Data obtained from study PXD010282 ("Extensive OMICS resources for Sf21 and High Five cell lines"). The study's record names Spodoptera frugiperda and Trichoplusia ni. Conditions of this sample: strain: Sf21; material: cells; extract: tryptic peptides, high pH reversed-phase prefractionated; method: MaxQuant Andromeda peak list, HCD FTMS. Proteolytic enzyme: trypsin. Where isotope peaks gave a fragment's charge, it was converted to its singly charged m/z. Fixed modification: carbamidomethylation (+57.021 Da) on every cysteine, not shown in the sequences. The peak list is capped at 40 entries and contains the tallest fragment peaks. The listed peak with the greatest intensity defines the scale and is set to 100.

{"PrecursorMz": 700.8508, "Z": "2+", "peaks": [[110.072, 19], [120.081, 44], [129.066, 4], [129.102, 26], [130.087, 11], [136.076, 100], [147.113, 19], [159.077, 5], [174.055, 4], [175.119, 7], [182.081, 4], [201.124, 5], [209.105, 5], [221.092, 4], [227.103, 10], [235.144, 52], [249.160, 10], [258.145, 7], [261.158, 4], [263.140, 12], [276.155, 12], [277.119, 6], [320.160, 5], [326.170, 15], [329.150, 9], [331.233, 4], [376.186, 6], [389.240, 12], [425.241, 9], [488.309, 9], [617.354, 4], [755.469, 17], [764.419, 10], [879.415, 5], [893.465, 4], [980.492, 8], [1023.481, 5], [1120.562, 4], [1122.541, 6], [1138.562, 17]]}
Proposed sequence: VYGTSEFEVLEK
Confidence: 99%
Modified residues: none | Chemical formula: C64H97N13O22 | Precursor mass error: -0.0 ppm | Share of listed intensity explained: 73% | Cleavages seen: 10 of 11 | Observed mass: 1399.687 Da | Order not shown by the fragments: V1-Y2
Identified fragments: 147.113 is y1 | 276.155 is y2 | 389.240 is y3 | 488.309 is y4 | 617.354 is y5 | 764.419 is y6 | 893.465 is y7 | 980.492 is y8 | 1138.562 is y10 | 263.140 is b2 | 320.160 is b3 | 129.102 is y1-H2O | 130.087 is y1-NH3 | 258.145 is y2-H2O | 1120.562 is y10-H2O | 235.144 is a2 | 159.077 is GT internal | 221.092 is YG internal | 277.119 is EF internal | 376.186 is FEV internal | 120.081 is immonium F | 136.076 is immonium Y